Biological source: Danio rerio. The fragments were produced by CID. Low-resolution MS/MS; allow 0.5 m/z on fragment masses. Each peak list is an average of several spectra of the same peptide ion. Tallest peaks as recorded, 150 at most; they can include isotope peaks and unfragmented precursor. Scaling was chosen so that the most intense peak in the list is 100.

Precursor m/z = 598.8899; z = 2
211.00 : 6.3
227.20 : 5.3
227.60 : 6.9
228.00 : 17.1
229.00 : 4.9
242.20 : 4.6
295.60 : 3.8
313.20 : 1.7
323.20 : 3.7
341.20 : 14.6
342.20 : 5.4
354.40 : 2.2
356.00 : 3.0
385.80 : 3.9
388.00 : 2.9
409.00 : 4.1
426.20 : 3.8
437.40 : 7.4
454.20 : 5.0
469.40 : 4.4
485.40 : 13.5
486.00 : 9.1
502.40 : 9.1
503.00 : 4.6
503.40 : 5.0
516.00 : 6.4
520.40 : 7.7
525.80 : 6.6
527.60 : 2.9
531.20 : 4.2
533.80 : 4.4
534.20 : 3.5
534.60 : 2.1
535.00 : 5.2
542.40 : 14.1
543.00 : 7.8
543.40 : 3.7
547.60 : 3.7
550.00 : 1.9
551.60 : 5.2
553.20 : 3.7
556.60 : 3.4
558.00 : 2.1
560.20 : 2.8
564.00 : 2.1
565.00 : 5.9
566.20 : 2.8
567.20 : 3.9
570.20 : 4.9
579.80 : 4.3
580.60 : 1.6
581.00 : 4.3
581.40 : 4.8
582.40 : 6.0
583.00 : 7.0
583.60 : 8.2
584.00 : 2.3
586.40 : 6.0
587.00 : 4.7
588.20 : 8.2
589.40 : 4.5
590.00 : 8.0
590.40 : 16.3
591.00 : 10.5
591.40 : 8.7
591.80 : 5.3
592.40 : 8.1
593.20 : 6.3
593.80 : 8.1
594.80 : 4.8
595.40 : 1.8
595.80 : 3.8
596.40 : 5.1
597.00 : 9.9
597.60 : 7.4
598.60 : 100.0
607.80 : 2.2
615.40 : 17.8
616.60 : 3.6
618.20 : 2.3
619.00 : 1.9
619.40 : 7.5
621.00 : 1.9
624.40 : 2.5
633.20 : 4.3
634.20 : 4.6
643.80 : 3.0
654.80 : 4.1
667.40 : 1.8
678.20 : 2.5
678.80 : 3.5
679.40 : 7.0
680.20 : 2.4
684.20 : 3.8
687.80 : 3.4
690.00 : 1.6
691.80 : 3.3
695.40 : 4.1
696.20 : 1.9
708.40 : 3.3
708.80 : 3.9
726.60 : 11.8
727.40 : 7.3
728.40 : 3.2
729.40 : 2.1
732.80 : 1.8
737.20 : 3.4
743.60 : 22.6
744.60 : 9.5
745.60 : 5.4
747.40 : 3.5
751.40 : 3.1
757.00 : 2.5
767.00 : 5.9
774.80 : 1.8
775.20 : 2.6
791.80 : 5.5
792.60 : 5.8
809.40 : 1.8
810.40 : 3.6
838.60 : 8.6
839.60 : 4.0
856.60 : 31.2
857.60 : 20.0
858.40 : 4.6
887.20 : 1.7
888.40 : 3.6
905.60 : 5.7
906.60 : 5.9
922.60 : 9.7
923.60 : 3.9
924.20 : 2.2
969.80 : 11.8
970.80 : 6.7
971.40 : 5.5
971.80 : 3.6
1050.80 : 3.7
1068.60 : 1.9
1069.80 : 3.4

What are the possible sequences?
LNILQLNLKK [near certain, 99%]

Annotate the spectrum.
502.40 y4, 615.40 y5, 743.60 y6, 856.60 y7, 969.80 y8, 485.40 y8(2+), 542.40 y9(2+), 341.20 b3, 582.40 b5, 695.40 b6, 809.40 b7, 922.60 b8, 323.20 b3-H2O, 437.40 b4-NH3, 905.60 b8-NH3, 313.20 a3, 667.40 a6, 590.00 precursor-H2O(2+), 616.60 y5 iso1, 744.60 y6 iso1, 857.60 y7 iso1, 923.60 b8 iso1, 970.80 y8 iso1

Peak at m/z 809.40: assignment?
m/z 809.40 is identified as b7, representing the first 7 residues (LNILQLN), charge 1+.